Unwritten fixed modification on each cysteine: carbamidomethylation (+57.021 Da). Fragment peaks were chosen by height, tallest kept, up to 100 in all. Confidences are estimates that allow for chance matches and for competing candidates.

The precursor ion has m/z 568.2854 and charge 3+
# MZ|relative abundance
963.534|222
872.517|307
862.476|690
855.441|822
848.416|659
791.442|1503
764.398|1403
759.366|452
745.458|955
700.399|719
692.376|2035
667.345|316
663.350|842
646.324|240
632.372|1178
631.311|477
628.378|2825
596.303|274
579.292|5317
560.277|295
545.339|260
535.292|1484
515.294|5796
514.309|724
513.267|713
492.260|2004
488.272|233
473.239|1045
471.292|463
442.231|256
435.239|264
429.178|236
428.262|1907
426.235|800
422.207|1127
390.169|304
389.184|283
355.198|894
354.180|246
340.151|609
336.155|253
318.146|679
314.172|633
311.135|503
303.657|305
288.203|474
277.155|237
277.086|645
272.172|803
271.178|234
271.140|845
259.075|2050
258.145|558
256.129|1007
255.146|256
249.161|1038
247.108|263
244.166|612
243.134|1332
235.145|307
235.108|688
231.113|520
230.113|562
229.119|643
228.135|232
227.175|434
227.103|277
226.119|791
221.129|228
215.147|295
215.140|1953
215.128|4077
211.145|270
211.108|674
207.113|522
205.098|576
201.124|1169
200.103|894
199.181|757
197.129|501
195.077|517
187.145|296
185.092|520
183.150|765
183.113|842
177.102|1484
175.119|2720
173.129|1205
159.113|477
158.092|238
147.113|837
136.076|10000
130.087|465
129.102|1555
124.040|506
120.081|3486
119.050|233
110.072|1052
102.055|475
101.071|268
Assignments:
- 175.119: y1 +R
- 288.203: y2 +L
- 435.239: y3 +M(+15.99)
- 492.260: y4 +G
- 579.292: y5 +S
- 692.376: y6 +L
- 855.441: y7 +Y
- 631.311: y11++
- 243.134: b2 +LE
- 314.172: b3 +A
- 442.231: b4 +Q
- 513.267: b5 +A
- 848.416: b8 +YTA
- 158.092: y1-NH3
- 271.178: y2-NH3
- 428.262: y4-CH4SO
- 515.294: y5-CH4SO
- 628.378: y6-CH4SO
- 791.442: y7-CH4SO
- 862.476: y8-CH4SO
- 759.366: b7-H2O
- 215.140: a2
- 258.145: int(LSG)
- 271.140: int(AQA)
- 318.146: int(GM(+15.99)L)
- 336.155: int(AYT)
- 101.071: Imm-Q
- 102.055: Imm-E
- 136.076: Imm-Y
Peptide: LEAQAYTAYLSGM(+15.99)LR
Chance of being right: 99%
Alternatives: -
Calculated monoisotopic mass: 1701.8396 Da
Mass error: -3.1 ppm
Bonds covered: 11 of 14
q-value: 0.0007
Protein match: Signal recognition particle subunit SRP68 (SRP68, Q9UHB9)
Location: 184-198
Protein's organism: Homo sapiens
Measured neutral mass: 1701.834 Da
Order taken from the database: L1-E2, Y6-A8

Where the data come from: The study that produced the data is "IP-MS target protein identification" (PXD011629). Enzyme used for proteolysis: trypsin. Fragment ions were generated by HCD.